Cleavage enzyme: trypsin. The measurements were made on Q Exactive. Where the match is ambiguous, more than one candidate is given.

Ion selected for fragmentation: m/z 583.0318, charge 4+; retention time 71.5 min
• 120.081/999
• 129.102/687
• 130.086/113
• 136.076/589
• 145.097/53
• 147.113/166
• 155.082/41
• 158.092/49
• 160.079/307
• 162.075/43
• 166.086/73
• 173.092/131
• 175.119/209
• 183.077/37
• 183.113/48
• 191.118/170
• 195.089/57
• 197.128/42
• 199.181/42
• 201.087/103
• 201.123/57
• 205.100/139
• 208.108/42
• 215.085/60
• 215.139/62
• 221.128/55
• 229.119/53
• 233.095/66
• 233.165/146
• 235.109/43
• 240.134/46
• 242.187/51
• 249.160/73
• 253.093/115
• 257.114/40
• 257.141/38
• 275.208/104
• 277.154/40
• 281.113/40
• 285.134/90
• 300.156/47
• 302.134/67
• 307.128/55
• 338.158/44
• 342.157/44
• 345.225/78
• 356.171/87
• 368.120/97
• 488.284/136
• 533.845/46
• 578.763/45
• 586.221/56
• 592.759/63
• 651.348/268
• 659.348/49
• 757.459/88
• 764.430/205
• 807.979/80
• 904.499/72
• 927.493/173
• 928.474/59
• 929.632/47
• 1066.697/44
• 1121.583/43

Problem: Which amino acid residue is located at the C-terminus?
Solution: It is arginine (R).

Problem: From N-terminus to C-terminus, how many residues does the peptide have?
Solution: Length: 19 residues.

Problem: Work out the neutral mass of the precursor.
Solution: M = (m/z − 1.00728) × 4 = 2328.098 Da.

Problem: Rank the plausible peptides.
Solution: {"AFHDDEKAFFGHYLYE[Methyl]VAR": "high, 90%"}

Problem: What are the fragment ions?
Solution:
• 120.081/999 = Imm-F
• 129.102/687 = n/a
• 130.086/113 = n/a
• 136.076/589 = Imm-Y
• 145.097/53 = n/a
• 147.113/166 = n/a
• 155.082/41 = n/a
• 158.092/49 = y1-NH3+
• 160.079/307 = n/a
• 162.075/43 = n/a
• 166.086/73 = n/a
• 173.092/131 = n/a
• 175.119/209 = y1+
• 183.077/37 = n/a
• 183.113/48 = n/a
• 191.118/170 = a2+
• 195.089/57 = GH internal
• 197.128/42 = n/a
• 199.181/42 = n/a
• 201.087/103 = n/a
• 201.123/57 = n/a
• 205.100/139 = n/a
• 208.108/42 = n/a
• 215.085/60 = n/a
• 215.139/62 = n/a
• 221.128/55 = n/a
• 229.119/53 = n/a
• 233.095/66 = n/a
• 233.165/146 = n/a
• 235.109/43 = n/a
• 240.134/46 = n/a
• 242.187/51 = n/a
• 249.160/73 = YL-CO internal
• 253.093/115 = HD internal
• 257.114/40 = n/a
• 257.141/38 = FH-CO internal
• 275.208/104 = n/a
• 277.154/40 = YL internal
• 281.113/40 = n/a
• 285.134/90 = FH internal
• 300.156/47 = n/a
• 302.134/67 = n/a
• 307.128/55 = YE[Methyl] internal
• 338.158/44 = b3-H2O+
• 342.157/44 = FGH internal
• 345.225/78 = y3+
• 356.171/87 = b3+
• 368.120/97 = HDD internal
• 488.284/136 = y4+
• 533.845/46 = n/a
• 578.763/45 = n/a
• 586.221/56 = b5+
• 592.759/63 = n/a
• 651.348/268 = y5+
• 659.348/49 = n/a
• 757.459/88 = n/a
• 764.430/205 = y6+
• 807.979/80 = n/a
• 904.499/72 = n/a
• 927.493/173 = y7+
• 928.474/59 = n/a
• 929.632/47 = n/a
• 1066.697/44 = n/a
• 1121.583/43 = y9+

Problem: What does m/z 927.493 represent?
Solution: m/z 927.493 is due to y7+, that is, the last 7 residues (YLYEVAR), charge 1+.

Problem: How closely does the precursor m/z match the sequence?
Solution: The expected m/z is 583.0314, making the error +0.7 ppm.

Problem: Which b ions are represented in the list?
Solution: b3 and b5.